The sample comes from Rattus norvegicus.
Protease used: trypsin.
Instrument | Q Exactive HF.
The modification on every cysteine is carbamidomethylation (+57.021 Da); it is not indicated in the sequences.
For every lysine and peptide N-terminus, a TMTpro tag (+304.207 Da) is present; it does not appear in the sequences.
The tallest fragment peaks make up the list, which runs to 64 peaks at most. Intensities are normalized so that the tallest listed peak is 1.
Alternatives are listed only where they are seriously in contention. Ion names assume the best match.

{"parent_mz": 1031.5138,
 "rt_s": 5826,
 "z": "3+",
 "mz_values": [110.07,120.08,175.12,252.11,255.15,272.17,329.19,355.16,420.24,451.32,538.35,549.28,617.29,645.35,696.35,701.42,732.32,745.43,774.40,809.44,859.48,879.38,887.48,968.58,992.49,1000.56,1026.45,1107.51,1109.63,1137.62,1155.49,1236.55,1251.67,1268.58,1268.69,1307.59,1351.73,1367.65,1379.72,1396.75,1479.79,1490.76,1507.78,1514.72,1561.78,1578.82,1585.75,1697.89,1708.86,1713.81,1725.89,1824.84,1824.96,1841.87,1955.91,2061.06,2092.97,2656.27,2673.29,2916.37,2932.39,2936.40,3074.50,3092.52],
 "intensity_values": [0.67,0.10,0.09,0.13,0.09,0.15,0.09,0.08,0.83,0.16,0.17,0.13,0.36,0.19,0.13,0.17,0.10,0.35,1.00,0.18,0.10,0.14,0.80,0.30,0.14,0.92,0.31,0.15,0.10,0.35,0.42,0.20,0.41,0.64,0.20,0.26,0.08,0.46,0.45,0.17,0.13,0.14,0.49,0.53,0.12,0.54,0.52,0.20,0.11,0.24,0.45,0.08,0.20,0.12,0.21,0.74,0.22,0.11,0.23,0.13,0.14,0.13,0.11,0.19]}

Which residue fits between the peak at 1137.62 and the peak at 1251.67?
The residue matching the gap of 114.05 is asparagine (N), residue mass 114.04.

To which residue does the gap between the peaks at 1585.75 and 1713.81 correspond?
Observed 128.06, residue mass 128.06, matched to glutamine (Q).

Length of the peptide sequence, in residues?
23 residues.

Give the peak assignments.
y1 +R: 175.12
y2 +P: 272.17
y5 +EDT: 617.29
y6 +D: 732.32
y7 +F: 879.38
y8 +F: 1026.45
y9 +E: 1155.49
y10 +I: 1268.58
y11 +V: 1367.65
y12 +F: 1514.72
y13 +A: 1585.75
y14 +Q: 1713.81
y15 +Q: 1841.87
y16 +N: 1955.91
y17 +H: 2092.97
y22: 2673.29
b1 +D: 420.24
b3 +PQ: 645.35
b4 +E: 774.40
b5 +L: 887.48
b6 +L: 1000.56
b7 +H: 1137.62
b8 +N: 1251.67
b9 +Q: 1379.72
b10 +Q: 1507.78
b11 +A: 1578.82
b12 +F: 1725.89
b13 +V: 1824.96
y2-NH3: 255.15
y15-NH3: 1824.84
y22-NH3: 2656.27
b10-NH3: 1490.76
b11-NH3: 1561.78
b12-NH3: 1708.86
a5: 859.48
a7: 1109.63
a9: 1351.73
a10: 1479.79
a12: 1697.89
precursor: 3092.52
int. HN: 252.11
int. PQE: 355.16
imm(H): 110.07
imm(F): 120.08

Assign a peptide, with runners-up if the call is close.
DPQELLHNQQAFVIEFFDEDTPR, secure

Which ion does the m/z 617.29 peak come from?
The peak at m/z 617.29 is y5: the last 5 residues (EDTPR), charge 1+.

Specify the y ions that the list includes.
y1, y2, y5, y6, y7, y8, y9, y10, y11, y12, y13, y14, y15, y16, y17 and y22.